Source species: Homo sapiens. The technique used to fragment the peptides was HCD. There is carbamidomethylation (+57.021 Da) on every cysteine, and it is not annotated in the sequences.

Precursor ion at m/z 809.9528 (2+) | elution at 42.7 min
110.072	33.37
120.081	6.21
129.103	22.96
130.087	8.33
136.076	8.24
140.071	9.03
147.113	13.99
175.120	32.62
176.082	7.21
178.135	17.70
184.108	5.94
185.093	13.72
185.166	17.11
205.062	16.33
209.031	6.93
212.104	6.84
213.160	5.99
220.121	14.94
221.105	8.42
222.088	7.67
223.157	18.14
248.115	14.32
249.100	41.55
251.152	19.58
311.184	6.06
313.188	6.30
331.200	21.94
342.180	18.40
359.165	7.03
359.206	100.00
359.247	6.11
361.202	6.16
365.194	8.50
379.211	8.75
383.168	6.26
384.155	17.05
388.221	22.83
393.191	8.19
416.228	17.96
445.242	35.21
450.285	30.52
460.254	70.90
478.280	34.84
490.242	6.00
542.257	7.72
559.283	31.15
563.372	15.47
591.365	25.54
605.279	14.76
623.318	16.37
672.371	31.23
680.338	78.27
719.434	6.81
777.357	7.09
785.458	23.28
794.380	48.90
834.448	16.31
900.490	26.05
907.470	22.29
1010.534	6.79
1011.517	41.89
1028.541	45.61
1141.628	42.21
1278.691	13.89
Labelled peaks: 147.11 -> y1; 331.20 -> y3; 388.22 -> y4; 445.24 -> y5; 559.28 -> y6; 672.37 -> y7; 785.46 -> y8; 900.49 -> y9; 1028.54 -> y10; 1141.63 -> y11; 1278.69 -> y12; 213.16 -> b2; 478.28 -> b4; 591.37 -> b5; 719.43 -> b6; 834.45 -> b7; 129.10 -> y1-18; 130.09 -> y1-17; 313.19 -> y3-18; 542.26 -> y6-17; 1010.53 -> y10-18; 1011.52 -> y10-17; 185.17 -> a2; 450.29 -> a4; 563.37 -> a5; 212.10 -> int(GGP); 342.18 -> int(LNGG); 365.19 -> int(VQH); 379.21 -> int(QHI); 110.07 -> imm H
Best hit: IVQHIQDILNGGPSK
Confidence: firm
Modifications: none
Error: +4.4 ppm
Intensity explained: 48%
Bonds covered: 12 of 14
Species: Homo sapiens
Order not shown by the fragments: I1-V2, P13-S14